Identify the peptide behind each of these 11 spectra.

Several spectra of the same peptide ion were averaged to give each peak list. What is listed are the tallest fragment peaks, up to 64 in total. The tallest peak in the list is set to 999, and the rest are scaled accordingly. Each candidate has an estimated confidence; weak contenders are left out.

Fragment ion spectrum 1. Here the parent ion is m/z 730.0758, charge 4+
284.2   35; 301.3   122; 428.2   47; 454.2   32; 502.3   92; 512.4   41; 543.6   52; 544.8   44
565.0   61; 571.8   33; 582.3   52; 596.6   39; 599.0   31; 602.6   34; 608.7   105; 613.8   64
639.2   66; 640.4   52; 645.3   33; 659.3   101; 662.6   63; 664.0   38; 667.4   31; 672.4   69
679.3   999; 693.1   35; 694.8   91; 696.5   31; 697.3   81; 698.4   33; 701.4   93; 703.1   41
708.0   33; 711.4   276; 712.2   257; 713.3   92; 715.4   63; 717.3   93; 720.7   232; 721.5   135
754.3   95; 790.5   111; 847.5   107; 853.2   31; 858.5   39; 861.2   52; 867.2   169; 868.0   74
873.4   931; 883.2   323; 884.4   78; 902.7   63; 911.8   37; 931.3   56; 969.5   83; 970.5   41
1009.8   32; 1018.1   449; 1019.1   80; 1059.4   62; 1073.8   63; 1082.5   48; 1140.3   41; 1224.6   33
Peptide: YHPAGLDEPDENWNHPEDIEHFQK
ID confidence: 99%
Modified residues: none
Elemental formula: C130H177N35O43
Protein: Uncharacterized calcium-binding protein C613.03 (SPCC613.03, O74903)
What each peak is:
697.3 y11²⁺
790.5 y12²⁺
847.5 y13²⁺
911.8 y14²⁺
969.5 y15²⁺
1018.1 y16²⁺
679.3 y16³⁺
1082.5 y17²⁺
873.4 y22³⁺
301.3 b2
639.2 b6
754.3 b7
883.2 b8
1224.6 b11

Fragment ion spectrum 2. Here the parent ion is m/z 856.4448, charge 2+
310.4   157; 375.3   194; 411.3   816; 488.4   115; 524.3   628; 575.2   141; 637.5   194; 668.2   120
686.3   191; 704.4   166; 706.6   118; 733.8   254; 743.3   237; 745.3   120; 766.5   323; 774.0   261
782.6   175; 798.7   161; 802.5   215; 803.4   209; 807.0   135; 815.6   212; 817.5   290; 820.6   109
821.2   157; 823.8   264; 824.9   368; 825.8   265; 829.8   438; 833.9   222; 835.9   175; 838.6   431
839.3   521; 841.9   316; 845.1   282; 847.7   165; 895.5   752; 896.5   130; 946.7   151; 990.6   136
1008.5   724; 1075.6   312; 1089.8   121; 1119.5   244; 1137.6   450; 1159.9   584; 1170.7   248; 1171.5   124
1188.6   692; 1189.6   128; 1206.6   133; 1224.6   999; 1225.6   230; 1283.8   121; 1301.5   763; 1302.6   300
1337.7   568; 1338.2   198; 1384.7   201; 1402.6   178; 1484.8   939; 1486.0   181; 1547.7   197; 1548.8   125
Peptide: VQM[Oxidation]LSELEEIITYK
ID confidence: 99%
Modified residues: oxidation on M3
Elemental formula: C76H126N16O26S
Protein: Serine/threonine-protein kinase tor2 (tor2, Q9Y7K2)
What each peak is:
411.3 y3
524.3 y4
637.5 y5
766.5 y6
895.5 y7
1008.5 y8
1137.6 y9
1224.6 y10
1337.7 y11
1484.8 y12
807.0 y13²⁺
375.3 b3
488.4 b4
575.2 b5
704.4 b6
817.5 b7
1075.6 b9
1188.6 b10
1402.6 b12
990.6 y8-H2O
1206.6 y10-H2O
686.3 b6-H2O
1384.7 b12-H2O
1547.7 b13-H2O
847.7 precursor-H2O²⁺
896.5 y7 iso1
1189.6 b10 iso1
1225.6 y10 iso1
1486.0 y12 iso1

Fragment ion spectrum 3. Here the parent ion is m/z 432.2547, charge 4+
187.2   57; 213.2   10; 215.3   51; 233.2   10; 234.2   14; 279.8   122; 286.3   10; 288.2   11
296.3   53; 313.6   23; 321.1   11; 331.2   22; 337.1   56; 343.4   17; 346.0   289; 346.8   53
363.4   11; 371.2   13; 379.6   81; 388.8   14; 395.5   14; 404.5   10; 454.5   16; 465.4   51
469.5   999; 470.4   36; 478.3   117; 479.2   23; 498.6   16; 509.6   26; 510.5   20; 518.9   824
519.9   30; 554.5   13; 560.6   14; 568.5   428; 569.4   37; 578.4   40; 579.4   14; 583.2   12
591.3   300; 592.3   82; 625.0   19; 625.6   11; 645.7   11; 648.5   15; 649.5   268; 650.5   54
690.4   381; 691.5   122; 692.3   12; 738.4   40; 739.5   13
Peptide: VRGRGLLNAVVIDESK
ID confidence: 99%
Modified residues: none
Elemental formula: C74H132N24O23
Protein: Ornithine aminotransferase car2 (car2, Q9P7L5)
What each peak is:
478.3 y4
591.3 y5
690.4 y6
346.0 y6²⁺
518.9 b10²⁺
568.5 b11²⁺
379.6 b11³⁺
469.5 b9²⁺ or b4
479.2 y4 iso1
592.3 y5 iso1
691.5 y6 iso1

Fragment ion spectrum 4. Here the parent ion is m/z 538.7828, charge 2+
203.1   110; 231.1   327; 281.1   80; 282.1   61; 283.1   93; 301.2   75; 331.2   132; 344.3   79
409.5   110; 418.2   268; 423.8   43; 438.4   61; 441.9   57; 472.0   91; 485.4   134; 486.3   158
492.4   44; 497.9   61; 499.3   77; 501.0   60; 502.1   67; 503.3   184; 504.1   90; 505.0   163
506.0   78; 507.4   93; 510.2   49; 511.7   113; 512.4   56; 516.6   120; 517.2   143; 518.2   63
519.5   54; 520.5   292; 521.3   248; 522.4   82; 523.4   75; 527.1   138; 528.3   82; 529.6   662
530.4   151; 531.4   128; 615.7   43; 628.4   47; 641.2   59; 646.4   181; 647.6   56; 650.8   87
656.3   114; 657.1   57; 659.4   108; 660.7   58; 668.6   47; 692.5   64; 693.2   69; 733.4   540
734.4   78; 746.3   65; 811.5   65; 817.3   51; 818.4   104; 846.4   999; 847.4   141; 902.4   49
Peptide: TELSDISGVR
ID confidence: 99%
Modified residues: none
Elemental formula: C44H77N13O18
Protein: Kinesin-like protein 8 (klp8, Q9UTL2)
What each peak is:
331.2 y3
418.2 y4
646.4 y6
733.4 y7
846.4 y8
423.8 y8²⁺
231.1 b2
344.3 b3
659.4 b6
746.3 b7
902.4 b9
628.4 y6-H2O
203.1 a2
529.6 precursor-H2O²⁺
647.6 y6 iso1
734.4 y7 iso1
847.4 y8 iso1

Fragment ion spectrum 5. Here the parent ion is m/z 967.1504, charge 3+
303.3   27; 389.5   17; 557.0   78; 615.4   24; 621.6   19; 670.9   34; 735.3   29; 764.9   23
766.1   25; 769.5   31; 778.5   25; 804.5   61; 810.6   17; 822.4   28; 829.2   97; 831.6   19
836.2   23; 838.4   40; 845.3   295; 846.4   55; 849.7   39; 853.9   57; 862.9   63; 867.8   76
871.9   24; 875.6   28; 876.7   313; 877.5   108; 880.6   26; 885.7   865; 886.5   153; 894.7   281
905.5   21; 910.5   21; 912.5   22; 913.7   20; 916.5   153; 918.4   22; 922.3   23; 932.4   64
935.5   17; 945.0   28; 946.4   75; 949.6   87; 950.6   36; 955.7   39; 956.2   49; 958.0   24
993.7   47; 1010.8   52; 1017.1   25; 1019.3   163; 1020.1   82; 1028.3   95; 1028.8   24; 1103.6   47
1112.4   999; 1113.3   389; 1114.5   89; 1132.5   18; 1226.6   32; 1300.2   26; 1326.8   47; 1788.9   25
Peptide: VGTPM[Oxidation]HPLPQQGVQSTLPVAPSNEDQR
ID confidence: 90%
Modified residues: oxidation on M5
Elemental formula: C123H199N37O42S
Protein: Paired amphipathic helix protein pst3 (pst3, O74755)
What each peak is:
303.3 y2
845.3 y7
916.5 y8
1112.4 y10
557.0 y10²⁺
1326.8 y12
946.4 b9
894.7 b17²⁺
1028.3 b20²⁺
1017.1 y19-H2O²⁺
670.9 b13-H2O²⁺
778.5 b15-H2O²⁺
885.7 b17-H2O²⁺
1019.3 b20-H2O²⁺
918.4 a9
829.2 b16-H2O²⁺ or b16-NH3²⁺
846.4 y7 iso1
1113.3 y10 iso1

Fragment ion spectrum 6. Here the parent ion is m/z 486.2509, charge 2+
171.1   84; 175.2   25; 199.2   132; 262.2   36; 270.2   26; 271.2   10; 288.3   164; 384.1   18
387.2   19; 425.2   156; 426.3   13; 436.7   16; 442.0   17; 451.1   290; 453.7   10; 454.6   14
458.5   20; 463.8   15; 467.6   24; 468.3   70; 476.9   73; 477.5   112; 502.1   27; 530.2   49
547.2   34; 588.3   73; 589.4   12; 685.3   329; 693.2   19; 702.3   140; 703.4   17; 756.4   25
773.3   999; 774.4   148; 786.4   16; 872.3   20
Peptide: VVANYYSR
ID confidence: 99%
Modified residues: none
Elemental formula: C44H66N12O13
What each peak is:
175.2 y1
262.2 y2
425.2 y3
588.3 y4
702.3 y5
773.3 y6
872.3 y7
199.2 b2
270.2 b3
547.2 b5
685.3 y5-NH3
756.4 y6-NH3
530.2 b5-NH3
171.1 a2
477.5 precursor-H2O²⁺
426.3 y3 iso1
589.4 y4 iso1
703.4 y5 iso1
774.4 y6 iso1

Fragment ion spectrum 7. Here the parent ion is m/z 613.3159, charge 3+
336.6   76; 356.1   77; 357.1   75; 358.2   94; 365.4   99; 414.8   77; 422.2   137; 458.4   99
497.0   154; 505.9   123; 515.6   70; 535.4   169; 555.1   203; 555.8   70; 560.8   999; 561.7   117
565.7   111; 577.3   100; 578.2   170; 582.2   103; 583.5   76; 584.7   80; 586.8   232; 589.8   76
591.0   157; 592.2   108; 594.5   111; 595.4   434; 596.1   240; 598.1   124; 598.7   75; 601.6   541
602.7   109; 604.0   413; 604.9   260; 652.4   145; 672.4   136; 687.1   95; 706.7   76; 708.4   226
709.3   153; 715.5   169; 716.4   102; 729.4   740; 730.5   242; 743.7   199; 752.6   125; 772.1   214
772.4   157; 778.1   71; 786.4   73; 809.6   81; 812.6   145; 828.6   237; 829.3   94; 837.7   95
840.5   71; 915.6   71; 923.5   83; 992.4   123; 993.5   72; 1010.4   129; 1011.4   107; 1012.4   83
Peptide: TANDEIALSPPPPSFPGK
ID confidence: 90%
Modified residues: none
Elemental formula: C83H128N20O27
Protein: WHI2-like protein P4H10.16c (SPBP4H10.16c, Q9P7D3)
What each peak is:
535.4 y5
729.4 y7
923.5 y9
505.9 y10²⁺
598.1 y12²⁺
715.5 b7
828.6 b8
915.6 b9
458.4 b9²⁺
604.0 b12²⁺
652.4 b13²⁺
837.7 b17-H2O²⁺
716.4 b7 iso1
730.5 y7 iso1

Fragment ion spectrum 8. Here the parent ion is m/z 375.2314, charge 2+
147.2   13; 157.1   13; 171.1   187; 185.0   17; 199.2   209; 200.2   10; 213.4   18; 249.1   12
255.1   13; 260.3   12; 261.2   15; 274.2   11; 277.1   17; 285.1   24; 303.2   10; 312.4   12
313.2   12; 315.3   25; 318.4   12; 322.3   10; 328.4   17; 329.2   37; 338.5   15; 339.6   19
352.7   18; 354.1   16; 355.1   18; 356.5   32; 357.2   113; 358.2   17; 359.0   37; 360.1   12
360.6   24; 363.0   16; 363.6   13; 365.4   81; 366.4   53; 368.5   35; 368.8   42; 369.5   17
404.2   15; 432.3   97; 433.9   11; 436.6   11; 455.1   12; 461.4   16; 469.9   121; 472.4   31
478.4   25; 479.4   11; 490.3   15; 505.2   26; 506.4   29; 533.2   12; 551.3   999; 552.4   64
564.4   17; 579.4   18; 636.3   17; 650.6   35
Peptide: VVFSAVK
ID confidence: 90%
Modified residues: none
Elemental formula: C36H60N8O9
Protein: Guanine nucleotide-binding protein alpha-2 subunit (gpa2, Q04665)
What each peak is:
551.3 y5
650.6 y6
199.2 b2
171.1 a2
552.4 y5 iso1

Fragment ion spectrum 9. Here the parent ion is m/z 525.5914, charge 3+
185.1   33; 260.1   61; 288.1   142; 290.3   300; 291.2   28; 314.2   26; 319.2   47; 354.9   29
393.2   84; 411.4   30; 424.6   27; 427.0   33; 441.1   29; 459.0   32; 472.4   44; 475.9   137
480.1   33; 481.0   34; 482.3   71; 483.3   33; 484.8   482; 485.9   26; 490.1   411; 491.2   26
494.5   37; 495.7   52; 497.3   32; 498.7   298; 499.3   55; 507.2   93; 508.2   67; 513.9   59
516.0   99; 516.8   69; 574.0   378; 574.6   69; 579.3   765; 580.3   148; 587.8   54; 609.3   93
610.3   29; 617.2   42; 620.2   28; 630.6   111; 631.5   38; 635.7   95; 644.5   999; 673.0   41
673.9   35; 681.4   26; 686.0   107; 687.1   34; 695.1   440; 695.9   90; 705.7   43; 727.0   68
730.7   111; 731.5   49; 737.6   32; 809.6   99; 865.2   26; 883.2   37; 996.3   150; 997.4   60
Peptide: TWLEEHSIPYGSR
ID confidence: 99%
Modified residues: none
Elemental formula: C71H103N19O22
Protein: Stress response protein ish1 (ish1, Q9Y7X6)
What each peak is:
319.2 y3
482.3 y4
579.3 y5
290.3 y5²⁺
587.8 y10²⁺
644.5 y11²⁺
737.6 y12²⁺
288.1 b2
996.3 b8
498.7 b8²⁺
260.1 a2
635.7 y11-H2O²⁺ or y11-NH3²⁺
580.3 y5 iso1
997.4 b8 iso1

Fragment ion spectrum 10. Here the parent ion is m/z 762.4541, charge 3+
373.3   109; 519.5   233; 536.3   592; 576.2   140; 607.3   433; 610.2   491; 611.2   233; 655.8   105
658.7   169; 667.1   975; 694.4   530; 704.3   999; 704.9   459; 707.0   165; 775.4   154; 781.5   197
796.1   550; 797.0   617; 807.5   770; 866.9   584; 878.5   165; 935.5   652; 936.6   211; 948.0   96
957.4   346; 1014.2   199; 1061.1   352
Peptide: VPASAAISINLLSLGAISAYLLK
ID confidence: 90%
Modified residues: none
Elemental formula: C106H181N25O30
Protein: Uncharacterized protein C11C11.06c (SPBC11C11.06c, Q10195)
What each peak is:
373.3 y3
536.3 y4
607.3 y5
694.4 y6
807.5 y7
878.5 y8
935.5 y9
519.5 b11²⁺
576.2 b12²⁺
704.3 b15²⁺
957.4 b20²⁺
667.1 b14-H2O²⁺
948.0 b20-H2O²⁺
1061.1 b22-H2O²⁺
610.2 b7 or b13-H2O²⁺
936.6 y9 iso1

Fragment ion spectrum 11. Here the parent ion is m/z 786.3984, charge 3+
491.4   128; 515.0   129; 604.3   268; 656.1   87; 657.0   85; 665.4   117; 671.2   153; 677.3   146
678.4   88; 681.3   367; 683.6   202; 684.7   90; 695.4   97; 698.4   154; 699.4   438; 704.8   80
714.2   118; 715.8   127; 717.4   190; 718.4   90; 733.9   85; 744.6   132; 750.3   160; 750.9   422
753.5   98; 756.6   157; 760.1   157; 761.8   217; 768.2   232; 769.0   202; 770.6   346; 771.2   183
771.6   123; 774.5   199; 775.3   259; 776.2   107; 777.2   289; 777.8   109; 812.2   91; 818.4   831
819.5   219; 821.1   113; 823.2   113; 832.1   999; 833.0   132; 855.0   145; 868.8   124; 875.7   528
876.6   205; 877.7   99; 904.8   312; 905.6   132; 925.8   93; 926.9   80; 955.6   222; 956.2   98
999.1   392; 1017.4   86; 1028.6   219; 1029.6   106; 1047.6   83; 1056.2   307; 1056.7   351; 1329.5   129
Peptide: VFNSC[Carbamidomethyl]SPPKPTNPITIIDNDK
ID confidence: 99%
Modified residues: carbamidomethylation on C5
Elemental formula: C103H165N27O34S
Protein: Chromatin structure-remodeling complex subunit rsc9 (rsc9, Q9P7W8)
What each peak is:
491.4 y4
604.3 y5
717.4 y6
818.4 y7
1028.6 y9
515.0 y9²⁺
671.2 y12²⁺
832.1 y15²⁺
875.7 y16²⁺
955.6 y17²⁺
999.1 y18²⁺
1056.2 y19²⁺
695.4 b6
1017.4 b9
1329.5 b12
665.4 b12²⁺
714.2 b13²⁺
770.6 b14²⁺
821.1 b15²⁺
677.3 b6-H2O
718.4 y6 iso1
819.5 y7 iso1
1029.6 y9 iso1

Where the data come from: The material is from Schizosaccharomyces pombe. Fragmentation used: CID. Low-resolution MS/MS; allow 0.5 m/z on fragment masses.